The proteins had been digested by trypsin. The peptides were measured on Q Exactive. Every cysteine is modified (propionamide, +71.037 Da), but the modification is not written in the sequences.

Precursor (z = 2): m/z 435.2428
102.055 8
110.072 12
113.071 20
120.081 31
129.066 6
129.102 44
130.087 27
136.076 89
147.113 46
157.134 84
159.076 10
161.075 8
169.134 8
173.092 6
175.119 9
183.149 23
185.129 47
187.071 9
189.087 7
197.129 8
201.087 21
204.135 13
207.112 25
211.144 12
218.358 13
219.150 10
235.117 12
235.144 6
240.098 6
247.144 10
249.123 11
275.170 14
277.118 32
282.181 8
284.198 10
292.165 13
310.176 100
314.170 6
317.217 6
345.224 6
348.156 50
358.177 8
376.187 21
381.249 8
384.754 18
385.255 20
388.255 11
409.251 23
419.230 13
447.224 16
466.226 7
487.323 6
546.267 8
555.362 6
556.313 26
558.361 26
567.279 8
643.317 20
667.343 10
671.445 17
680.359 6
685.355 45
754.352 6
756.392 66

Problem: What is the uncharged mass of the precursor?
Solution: The m/z less the proton mass (1.00728), all multiplied by 2, is 868.471 Da.

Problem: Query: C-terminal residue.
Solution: K, lysine.

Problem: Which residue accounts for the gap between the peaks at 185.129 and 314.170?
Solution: The spacing comes out at 129.041. That corresponds to glutamate (E), residue mass 129.043.

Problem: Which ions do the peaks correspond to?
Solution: 147.11 is y1 +K | 310.18 is y2 +Y | 556.31 is y4 +FV | 685.36 is y5 +E | 756.39 is y6 +A | 185.13 is b2 +LA | 314.17 is b3 +E | 129.10 is y1-H2O | 130.09 is y1-NH3 | 292.17 is y2-H2O | 667.34 is y5-H2O | 157.13 is a2 | 173.09 is int AE-CO | 201.09 is int AE | 219.15 is int FV-CO | 247.14 is int FV | 249.12 is int EF-CO | 277.12 is int EF | 348.16 is int AEF | 358.18 is int EFV-H2O | 376.19 is int EFV | 447.22 is int AEFV | 102.06 is immonium E | 120.08 is immonium F | 136.08 is immonium Y

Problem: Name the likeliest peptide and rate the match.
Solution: LAEFVYK
Confidence: firm, 99%
Probably mixed in: VPLAVIAGK (2+, m/z 434.29): 197.13 is b2 | 204.14 is y2 | 275.17 is y3 | 381.25 is b4 | 388.26 is y4 | 487.32 is y5 | 558.36 is y6 | 671.45 is y7